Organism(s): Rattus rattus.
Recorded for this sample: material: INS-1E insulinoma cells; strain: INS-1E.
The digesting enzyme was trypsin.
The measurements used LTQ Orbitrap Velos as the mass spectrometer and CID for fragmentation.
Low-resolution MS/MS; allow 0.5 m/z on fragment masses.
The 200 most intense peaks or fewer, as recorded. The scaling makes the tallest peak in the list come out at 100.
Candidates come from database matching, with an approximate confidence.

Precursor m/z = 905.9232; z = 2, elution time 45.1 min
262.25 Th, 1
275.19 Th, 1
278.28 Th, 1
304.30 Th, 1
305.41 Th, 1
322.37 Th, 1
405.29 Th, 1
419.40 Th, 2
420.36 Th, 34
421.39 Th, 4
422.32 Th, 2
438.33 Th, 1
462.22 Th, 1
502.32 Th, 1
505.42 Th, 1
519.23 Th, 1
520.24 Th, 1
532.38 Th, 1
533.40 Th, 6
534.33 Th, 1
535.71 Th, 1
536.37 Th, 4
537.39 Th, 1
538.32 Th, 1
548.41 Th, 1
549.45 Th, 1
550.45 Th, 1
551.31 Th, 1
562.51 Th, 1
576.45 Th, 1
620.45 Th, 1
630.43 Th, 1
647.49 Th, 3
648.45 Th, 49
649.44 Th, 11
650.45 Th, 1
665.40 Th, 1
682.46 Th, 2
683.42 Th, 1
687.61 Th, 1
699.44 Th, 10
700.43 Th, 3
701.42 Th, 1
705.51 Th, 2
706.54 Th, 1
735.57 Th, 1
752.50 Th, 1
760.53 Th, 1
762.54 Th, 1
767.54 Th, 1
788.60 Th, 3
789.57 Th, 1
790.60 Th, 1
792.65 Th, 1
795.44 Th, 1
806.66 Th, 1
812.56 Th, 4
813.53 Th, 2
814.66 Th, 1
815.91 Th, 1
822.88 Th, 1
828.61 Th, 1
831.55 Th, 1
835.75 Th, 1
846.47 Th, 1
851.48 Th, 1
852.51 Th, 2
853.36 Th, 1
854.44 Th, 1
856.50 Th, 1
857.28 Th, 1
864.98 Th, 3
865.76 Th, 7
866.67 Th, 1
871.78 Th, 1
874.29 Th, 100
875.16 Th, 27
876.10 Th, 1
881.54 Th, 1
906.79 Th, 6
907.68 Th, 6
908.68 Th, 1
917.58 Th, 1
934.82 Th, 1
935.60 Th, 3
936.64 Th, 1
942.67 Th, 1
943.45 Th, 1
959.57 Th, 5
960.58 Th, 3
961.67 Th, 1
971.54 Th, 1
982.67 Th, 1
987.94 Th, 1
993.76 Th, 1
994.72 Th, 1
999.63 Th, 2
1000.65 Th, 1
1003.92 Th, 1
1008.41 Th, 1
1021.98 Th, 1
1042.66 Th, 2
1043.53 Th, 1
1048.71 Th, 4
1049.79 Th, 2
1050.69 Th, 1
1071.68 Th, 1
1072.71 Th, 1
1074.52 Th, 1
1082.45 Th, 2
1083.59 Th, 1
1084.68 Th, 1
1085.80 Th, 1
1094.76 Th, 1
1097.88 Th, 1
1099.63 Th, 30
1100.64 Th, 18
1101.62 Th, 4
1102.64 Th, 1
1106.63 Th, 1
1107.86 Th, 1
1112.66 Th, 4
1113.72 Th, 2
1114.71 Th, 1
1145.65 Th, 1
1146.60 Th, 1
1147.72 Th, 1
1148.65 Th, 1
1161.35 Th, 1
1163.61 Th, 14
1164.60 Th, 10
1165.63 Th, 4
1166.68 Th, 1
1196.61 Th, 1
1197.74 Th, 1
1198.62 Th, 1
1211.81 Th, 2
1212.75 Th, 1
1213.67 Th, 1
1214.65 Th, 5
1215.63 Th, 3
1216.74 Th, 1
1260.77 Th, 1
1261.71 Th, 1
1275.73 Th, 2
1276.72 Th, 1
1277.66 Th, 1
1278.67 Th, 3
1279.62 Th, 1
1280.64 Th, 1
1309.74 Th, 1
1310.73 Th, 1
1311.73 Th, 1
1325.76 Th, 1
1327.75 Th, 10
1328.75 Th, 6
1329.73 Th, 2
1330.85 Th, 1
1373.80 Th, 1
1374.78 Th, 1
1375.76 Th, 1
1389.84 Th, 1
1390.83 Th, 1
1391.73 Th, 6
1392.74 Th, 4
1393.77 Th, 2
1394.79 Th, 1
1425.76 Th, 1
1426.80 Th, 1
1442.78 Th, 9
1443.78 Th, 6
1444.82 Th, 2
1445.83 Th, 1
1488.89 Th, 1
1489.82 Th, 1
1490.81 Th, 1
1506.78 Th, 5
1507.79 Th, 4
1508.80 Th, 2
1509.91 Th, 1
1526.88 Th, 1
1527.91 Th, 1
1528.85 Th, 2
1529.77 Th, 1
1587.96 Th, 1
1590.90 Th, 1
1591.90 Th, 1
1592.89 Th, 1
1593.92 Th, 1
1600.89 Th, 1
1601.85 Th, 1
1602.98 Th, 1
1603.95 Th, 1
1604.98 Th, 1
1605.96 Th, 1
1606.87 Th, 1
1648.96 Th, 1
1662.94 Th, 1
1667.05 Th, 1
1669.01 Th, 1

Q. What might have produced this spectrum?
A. [+304.2054]-DLDGM[+15.9949]FIYNC[+57.0215]SR
How sure: 0.99

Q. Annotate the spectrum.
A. b3 = 648.45, b1 = 420.36, y9 = 1163.61, b3 isotope = 649.44, y5 = 699.44, y9 isotope = 1164.60, b2 = 533.40, y11 = 1391.73, y7 = 959.57, y6 = 812.56, y11 isotope = 1392.74, b1 isotope = 421.39, y4 = 536.37, b7 = 1112.66, y5 isotope = 700.43, y7 isotope = 960.58, y10 = 1278.67, b6 = 999.63, b5 = 852.51, y3 = 422.32, b4 = 705.51, b8 = 1275.73, b7 isotope = 1113.72, y6 isotope = 813.53, y10 isotope = 1279.62, b5 isotope = 853.36, y4 isotope = 537.39, b6 isotope = 1000.65, b2 isotope = 534.33, b8 isotope = 1276.72, b4 isotope = 706.54